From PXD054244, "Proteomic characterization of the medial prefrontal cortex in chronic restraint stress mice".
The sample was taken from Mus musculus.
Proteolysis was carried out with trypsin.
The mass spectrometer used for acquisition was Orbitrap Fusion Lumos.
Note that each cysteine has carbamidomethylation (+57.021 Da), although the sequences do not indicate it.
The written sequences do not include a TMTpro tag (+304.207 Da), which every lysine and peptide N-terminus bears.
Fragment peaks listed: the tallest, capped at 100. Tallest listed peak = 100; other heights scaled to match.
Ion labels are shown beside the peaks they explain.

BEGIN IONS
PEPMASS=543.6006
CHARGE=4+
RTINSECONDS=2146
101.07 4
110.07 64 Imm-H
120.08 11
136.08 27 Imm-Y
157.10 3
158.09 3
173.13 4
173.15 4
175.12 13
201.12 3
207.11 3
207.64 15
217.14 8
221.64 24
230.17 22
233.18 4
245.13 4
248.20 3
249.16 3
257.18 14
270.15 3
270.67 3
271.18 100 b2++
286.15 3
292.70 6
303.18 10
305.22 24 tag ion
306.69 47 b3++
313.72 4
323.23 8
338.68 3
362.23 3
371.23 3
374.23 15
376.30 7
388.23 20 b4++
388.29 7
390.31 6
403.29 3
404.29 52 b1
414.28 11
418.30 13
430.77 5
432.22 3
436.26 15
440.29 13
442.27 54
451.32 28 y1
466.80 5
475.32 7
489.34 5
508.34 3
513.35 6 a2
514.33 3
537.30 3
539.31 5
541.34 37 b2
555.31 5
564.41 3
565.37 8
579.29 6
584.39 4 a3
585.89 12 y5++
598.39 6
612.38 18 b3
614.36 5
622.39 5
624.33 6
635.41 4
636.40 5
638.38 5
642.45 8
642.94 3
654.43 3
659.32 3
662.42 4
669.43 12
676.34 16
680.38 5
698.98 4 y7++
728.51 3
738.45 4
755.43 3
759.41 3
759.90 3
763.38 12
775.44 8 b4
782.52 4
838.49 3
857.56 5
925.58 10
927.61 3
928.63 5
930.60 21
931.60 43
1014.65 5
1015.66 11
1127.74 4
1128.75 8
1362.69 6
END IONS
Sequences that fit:
  VHAYIISSLKK 98%
Modified residues: only the fixed ones | Formula: C83[13C]21H174N18[15N]6O24 | Theoretical neutral mass: 2170.3659 Da | Precursor mass error: +3.4 ppm | Share of listed intensity explained: 42% | Cleavages seen: 6 of 10 | Neutral mass: 2170.373 Da